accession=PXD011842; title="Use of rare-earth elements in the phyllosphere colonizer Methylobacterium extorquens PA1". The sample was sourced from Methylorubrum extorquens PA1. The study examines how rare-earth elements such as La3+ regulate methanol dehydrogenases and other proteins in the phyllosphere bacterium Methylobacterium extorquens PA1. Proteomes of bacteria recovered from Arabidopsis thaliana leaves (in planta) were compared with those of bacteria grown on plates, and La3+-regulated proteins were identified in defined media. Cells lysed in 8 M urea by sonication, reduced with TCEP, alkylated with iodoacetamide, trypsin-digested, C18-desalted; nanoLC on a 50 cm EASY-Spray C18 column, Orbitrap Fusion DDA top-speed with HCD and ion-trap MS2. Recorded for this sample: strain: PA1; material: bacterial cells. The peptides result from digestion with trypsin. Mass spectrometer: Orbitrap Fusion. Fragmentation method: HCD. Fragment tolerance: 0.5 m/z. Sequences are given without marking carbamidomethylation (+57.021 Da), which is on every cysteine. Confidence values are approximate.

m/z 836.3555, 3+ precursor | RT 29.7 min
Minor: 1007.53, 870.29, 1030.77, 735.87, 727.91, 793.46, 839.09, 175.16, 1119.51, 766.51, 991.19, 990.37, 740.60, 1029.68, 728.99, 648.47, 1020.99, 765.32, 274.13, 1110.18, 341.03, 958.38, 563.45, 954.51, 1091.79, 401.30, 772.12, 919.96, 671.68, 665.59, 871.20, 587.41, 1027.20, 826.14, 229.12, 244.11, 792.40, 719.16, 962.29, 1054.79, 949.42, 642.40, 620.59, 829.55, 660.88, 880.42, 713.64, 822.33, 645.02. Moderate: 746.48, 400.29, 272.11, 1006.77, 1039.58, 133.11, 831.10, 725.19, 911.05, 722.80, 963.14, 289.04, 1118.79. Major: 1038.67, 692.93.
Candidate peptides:
1. [Carbamyl]-DICPSAM[Oxidation]GYHNQGHDSYDPKR, probability 35%
Peak assignments: 1038.67 y(18)++, 692.93 y(18)+++, 400.29 y(3), 272.11 b(2), 911.05 y(15)++, 1118.79 y(19)++, 735.87 b(19)+++, 175.16 y(1), 990.37 y(17)++, 1029.68 y(18)-H2O++, 765.32 y(6), 401.30 y(3) M+1, 587.41 b(10)-H2O++, 244.11 a(2), 880.42 y(7)